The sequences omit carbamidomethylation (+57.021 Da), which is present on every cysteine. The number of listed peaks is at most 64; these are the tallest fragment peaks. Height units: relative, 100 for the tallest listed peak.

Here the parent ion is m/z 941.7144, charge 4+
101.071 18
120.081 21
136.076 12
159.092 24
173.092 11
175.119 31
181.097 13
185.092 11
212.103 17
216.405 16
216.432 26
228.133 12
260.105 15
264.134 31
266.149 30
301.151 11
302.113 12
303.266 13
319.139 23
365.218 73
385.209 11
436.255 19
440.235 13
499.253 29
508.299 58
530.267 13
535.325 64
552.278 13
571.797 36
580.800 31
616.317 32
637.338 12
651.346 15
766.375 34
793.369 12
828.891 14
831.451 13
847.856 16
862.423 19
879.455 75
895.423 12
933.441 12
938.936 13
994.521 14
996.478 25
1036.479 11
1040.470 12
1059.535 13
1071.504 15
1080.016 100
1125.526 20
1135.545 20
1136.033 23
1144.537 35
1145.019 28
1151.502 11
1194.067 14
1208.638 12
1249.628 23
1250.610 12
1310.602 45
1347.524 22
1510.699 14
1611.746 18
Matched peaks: 175.119: y1 | 508.299: y4 | 637.338: y5 | 895.423: y7 | 996.478: y8 | 1125.526: y9 | 1310.602: y11 | 1510.699: y13 | 1611.746: y14 | 1080.016: y19(2+) | 1144.537: y20(2+) | 1194.067: y21(2+) | 1071.504: y29(3+) | 212.103: b2 | 552.278: b6 | 651.346: b7 | 766.375: b8 | 879.455: b9 | 1249.628: b13 | 1135.545: y20-H2O(2+) | 1136.033: y20-NH3(2+) | 862.423: b9-NH3 | 1059.535: b11-H2O | 173.092: internal TA | 185.092: internal PS | 228.133: internal QV | 301.151: internal TAQ | 385.209: internal PSVT | 499.253: internal PTTAQ | 101.071: imm Q | 136.076: imm Y
Likeliest peptide: NPSGPVVDLPTTAQVEPSVTYTSLGQETEEEPHVR (confidence 0.99)
PTMs: none
Elemental formula: C162H255N43O60
Theoretical neutral mass: 3762.8224 Da
Bond coverage: 18 of 34
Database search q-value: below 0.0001
Organism: Homo sapiens
Observed mass: 3762.828 Da

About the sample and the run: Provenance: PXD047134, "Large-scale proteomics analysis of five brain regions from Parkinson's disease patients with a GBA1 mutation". Origin (species): Homo sapiens. Non-targeted proteomics of post-mortem brain tissue from Parkinson's disease patients with a GBA1 mutation, idiopathic Parkinson's disease patients and matched controls. The study asks how protein levels and pathways differ between these groups across five brain regions. Conditions of this sample: material: brain tissue; clinical group: idiopathic Parkinson's disease. The proteins underwent trypsin digestion. Acquisition: HCD on Q Exactive HF.